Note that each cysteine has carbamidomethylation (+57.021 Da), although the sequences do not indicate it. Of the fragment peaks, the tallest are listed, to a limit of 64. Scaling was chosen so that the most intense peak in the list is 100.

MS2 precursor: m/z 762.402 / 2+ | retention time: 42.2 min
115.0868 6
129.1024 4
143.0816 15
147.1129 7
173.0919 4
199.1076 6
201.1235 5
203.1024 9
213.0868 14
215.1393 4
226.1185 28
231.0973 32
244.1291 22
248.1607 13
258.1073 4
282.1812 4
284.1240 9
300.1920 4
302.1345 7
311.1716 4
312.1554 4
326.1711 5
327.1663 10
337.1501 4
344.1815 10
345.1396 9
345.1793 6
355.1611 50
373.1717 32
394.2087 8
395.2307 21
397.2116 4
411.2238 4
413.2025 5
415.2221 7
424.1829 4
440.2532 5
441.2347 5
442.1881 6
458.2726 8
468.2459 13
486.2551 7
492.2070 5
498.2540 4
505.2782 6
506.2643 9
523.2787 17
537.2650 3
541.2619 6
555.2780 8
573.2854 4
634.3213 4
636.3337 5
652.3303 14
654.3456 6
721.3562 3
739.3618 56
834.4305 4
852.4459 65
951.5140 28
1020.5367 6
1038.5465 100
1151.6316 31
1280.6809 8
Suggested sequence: AATEISVLSEQFTK (99%)
Modifications: none
Chemical formula: C67H110N16O24
Monoisotopic mass: 1522.7879 Da
Cleavages seen: 11 of 13
Order taken from the database: E10-Q11
What each peak is: y1+ (147.1129) | y2+ (248.1607) | y3+ (395.2307) | y5+ (652.3303) | y6+ (739.3618) | y7+ (852.4459) | y8+ (951.5140) | y9+ (1038.5465) | y10+ (1151.6316) | y11+ (1280.6809) | b2+ (143.0816) | b3+ (244.1291) | b4+ (373.1717) | b5+ (486.2551) | b6+ (573.2854) | y1-H2O+ (129.1024) | y4-H2O+ (505.2782) | y4-NH3+ (506.2643) | y5-H2O+ (634.3213) | y6-H2O+ (721.3562) | y7-H2O+ (834.4305) | y9-H2O+ (1020.5367) | b3-H2O+ (226.1185) | b4-H2O+ (355.1611) | b5-H2O+ (468.2459) | b6-H2O+ (555.2780) | b7-H2O+ (654.3456) | a2+ (115.0868) | a4+ (345.1793) | int. AT (173.0919) | int. IS (201.1235) | int. TE-CO (203.1024) | int. TE-H2O (213.0868) | int. TE (231.0973) | int. EQ (258.1073) | int. ISV-H2O (282.1812) | int. ATE-H2O (284.1240) | int. ISV (300.1920) | int. ATE (302.1345) | int. TEI-H2O (326.1711) | int. TEI (344.1815) | int. SEQ (345.1396) | int. ATEI (415.2221) | int. SEQF (492.2070)

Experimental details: Experimental condition: run type: standard. Fragmentation technique: HCD. No biological sample was used; the peptides were synthesised.